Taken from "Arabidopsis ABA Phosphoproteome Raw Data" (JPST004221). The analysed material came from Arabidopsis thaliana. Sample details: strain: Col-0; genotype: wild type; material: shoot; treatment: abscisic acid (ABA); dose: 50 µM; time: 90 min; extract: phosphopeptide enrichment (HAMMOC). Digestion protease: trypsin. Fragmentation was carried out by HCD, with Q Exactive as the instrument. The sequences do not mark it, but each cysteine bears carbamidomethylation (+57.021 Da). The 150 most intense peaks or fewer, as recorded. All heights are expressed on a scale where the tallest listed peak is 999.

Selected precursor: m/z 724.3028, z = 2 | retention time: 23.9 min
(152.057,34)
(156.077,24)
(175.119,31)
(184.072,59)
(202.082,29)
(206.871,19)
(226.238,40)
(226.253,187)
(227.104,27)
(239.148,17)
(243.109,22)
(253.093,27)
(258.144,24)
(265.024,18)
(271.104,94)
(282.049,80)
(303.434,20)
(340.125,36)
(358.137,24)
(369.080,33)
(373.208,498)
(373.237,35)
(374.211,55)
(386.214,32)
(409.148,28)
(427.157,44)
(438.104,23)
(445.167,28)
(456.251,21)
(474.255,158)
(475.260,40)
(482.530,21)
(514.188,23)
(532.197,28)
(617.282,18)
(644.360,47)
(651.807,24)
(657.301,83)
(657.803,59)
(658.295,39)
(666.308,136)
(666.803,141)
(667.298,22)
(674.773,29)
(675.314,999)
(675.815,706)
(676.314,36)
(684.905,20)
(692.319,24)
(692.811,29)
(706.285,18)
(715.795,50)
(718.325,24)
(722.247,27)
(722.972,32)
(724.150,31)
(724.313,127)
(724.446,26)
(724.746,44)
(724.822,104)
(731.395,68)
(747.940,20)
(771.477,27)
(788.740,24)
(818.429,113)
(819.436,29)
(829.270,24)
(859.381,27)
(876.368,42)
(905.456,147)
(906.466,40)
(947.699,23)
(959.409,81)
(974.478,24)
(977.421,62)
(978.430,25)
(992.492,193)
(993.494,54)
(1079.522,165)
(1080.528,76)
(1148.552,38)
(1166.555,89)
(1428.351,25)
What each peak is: 373.208: y3 +PEK, 474.255: y4 +T, 644.360: y6 +GL, 731.395: y7 +S, 818.429: y8 +S, 905.456: y9 +S, 992.492: y10 +S, 1079.522: y11 +S, 1166.555: y12 +S, 282.049: b2 +S[+79.9663]N, 369.080: b3 +S, 258.144: y2-18, 974.478: y10-18, 1148.552: y12-18, 184.072: b2-98, 265.024: b2-17, 271.104: b3-98, 358.137: b4-98, 438.104: b4-18, 445.167: b5-98, 532.197: b6-98, 876.368: b10-98, 977.421: b11-98, 675.314: parent-98^2, 715.795: parent-17^2, 202.082: internal NS, 227.104: internal PE, 374.211: y3+i, 475.260: y4+i, 675.815: parent-98^2+i, 676.314: parent-98^2+2i, 819.436: y8+i, 906.466: y9+i, 978.430: b11-98+i, 993.494: y10+i, 1080.528: y11+i
Call: S[+79.9663]NSSSSSSGLTPEK (prob. 99%)
Elemental formula: C53H91N16O29P
Monoisotopic mass: 1446.5875 Da
Mass error: +2.4 ppm
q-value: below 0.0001
Residues the ladder does not order: S1-N2, G9-L10, P12-K14